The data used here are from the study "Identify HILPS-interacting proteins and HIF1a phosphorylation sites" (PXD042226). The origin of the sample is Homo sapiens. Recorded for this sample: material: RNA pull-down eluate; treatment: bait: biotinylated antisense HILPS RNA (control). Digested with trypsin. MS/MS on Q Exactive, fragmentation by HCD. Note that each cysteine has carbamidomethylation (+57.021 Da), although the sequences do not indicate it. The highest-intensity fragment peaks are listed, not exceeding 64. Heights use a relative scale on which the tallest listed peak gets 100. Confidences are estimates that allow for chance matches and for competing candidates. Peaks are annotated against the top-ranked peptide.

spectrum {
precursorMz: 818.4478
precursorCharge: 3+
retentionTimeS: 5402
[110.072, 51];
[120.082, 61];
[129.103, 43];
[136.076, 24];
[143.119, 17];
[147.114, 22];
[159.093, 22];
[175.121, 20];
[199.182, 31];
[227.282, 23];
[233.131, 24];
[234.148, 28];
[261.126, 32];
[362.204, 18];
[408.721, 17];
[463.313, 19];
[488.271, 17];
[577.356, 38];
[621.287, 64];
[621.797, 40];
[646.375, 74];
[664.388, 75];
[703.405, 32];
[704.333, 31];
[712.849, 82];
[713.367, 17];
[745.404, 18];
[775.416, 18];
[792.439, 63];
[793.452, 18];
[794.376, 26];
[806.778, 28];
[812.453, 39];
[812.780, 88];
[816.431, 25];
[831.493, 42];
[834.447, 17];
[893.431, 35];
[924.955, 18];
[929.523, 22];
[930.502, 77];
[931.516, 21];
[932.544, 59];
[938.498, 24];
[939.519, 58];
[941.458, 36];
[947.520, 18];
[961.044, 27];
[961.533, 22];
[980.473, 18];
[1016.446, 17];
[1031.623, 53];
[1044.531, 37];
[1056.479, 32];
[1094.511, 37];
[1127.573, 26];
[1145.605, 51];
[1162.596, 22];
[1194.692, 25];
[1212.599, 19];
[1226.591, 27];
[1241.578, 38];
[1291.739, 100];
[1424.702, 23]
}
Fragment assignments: 1291.739: y_11, 812.780: p-NH3 3+, 930.502: b_9-NH3, 646.375: y_11 2+, 932.544: y_8, 1031.623: y_9, 110.072: H immonium, 1145.605: b_21-NH3 2+, 129.103: y_1-H2O, 831.493: y_7, 812.453: p-H2O 3+, 1044.531: b_10-NH3, 261.126: PY internal, 703.405: y_6, 704.333: b_7-NH3, 234.148: y_2, 961.044: y_17 2+, 816.431: b_8-H2O, 1194.692: y_10, 136.076: Y immonium, 233.131: PY-CO internal, 929.523: b_9-H2O, 1162.596: b_11, 147.114: y_1, 947.520: b_9, 362.204: y_3, 745.404: y_13-NH3 2+, 834.447: b_8, 408.721: b_8-H2O 2+
Hits:
- QGPLHGMLINTPYVTKDLLQSK (0.99)
PTMs: none
Monoisotopic mass: 2452.3148 Da
Mass error: +2.8 ppm
Intensity explained: 50%
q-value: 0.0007
From protein: Acetyl-CoA carboxylase 1 (ACACA, Q13085)
Protein positions: 1565-1586
Measured neutral mass: 2452.322 Da